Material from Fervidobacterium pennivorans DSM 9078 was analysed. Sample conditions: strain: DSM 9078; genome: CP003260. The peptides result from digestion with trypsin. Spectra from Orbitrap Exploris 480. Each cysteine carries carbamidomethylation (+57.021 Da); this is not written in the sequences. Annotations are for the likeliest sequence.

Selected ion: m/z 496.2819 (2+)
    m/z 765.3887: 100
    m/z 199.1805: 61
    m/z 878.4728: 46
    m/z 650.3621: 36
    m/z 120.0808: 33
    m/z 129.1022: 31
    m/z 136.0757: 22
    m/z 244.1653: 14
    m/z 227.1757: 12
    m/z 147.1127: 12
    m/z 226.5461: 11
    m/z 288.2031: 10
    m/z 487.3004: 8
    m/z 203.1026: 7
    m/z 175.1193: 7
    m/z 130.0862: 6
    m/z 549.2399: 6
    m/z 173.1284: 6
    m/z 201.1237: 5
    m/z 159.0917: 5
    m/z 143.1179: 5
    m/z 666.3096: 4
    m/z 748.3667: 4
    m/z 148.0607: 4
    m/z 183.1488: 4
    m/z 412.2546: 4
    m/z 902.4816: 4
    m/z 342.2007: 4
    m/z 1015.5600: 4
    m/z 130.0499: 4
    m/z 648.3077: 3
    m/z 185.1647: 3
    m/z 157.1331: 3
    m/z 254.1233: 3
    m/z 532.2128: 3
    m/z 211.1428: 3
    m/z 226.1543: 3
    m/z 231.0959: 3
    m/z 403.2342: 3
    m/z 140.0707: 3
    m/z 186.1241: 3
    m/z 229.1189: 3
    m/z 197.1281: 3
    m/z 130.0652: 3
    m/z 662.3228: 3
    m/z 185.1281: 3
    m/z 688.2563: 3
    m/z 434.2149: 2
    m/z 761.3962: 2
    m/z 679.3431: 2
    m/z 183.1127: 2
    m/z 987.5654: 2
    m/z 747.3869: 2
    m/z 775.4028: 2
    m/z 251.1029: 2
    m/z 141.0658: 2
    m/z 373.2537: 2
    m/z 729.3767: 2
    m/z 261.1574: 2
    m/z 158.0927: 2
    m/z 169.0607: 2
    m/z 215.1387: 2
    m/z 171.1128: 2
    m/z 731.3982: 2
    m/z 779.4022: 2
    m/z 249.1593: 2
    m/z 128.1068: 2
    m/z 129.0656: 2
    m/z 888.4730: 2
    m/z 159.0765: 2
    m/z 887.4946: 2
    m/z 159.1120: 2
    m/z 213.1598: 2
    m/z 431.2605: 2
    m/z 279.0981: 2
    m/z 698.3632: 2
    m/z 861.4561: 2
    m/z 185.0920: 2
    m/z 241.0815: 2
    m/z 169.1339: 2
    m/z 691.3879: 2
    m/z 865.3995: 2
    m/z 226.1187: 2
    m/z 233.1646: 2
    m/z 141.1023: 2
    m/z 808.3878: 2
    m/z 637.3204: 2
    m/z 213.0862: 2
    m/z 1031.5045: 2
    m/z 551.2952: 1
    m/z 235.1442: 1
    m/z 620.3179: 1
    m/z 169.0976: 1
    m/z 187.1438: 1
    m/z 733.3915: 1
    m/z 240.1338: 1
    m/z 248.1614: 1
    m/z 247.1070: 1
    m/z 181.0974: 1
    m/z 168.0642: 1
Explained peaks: y3 +RVV 373.2537; y4 +N 487.3004; y5 +Y 650.3621; y6 +D 765.3887; y7 +L 878.4728; b2 +IL 227.1757; b3 +D 342.2007; b6 +YNR 775.4028; y6-H2O 747.3869; y6-NH3 748.3667; y7-NH3 861.4561; a2 199.1805; int LD-CO 201.1237; int LD 229.1189; int DY-CO 251.1029; int DY 279.0981; int YNR 434.2149; int DYNR 549.2399; immonium Y 136.0757
Suggested sequence: ILDYNRVV 99%
Molecular formula: C45H74N12O13 | Share of listed intensity explained: 52% | Cleavages seen: 6 of 7 | From protein: DUF1015 domain-containing protein (Ferpe_0324, H9UAC2) | Neutral mass: 990.549 Da | Specificity: one end was not made by the enzyme | Order not fixed by the main ion series: none